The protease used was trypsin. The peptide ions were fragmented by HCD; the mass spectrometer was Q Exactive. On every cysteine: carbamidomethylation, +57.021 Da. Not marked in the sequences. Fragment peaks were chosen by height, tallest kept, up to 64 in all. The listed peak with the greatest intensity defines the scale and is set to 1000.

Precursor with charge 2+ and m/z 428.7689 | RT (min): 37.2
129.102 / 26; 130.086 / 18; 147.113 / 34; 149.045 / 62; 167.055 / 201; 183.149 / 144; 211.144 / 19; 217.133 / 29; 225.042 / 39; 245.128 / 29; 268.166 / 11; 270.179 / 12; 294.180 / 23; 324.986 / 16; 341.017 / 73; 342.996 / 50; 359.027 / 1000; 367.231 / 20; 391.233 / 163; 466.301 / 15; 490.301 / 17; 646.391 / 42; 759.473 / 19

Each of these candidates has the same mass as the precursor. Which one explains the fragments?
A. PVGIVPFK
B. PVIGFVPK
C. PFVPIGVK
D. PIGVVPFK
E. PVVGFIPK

Pick D, PIGVVPFK.

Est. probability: 99%
Fragment ions:
  129.102 y1-H2O+
  130.086 y1-NH3+
  147.113 y1+
  183.149 a2+
  211.144 b2+
  268.166 b3+
  270.179 internal-IGV
  294.180 y2+
  367.231 b4+
  391.233 y3+
  466.301 b5+
  490.301 y4+
  646.391 y6+
  759.473 y7+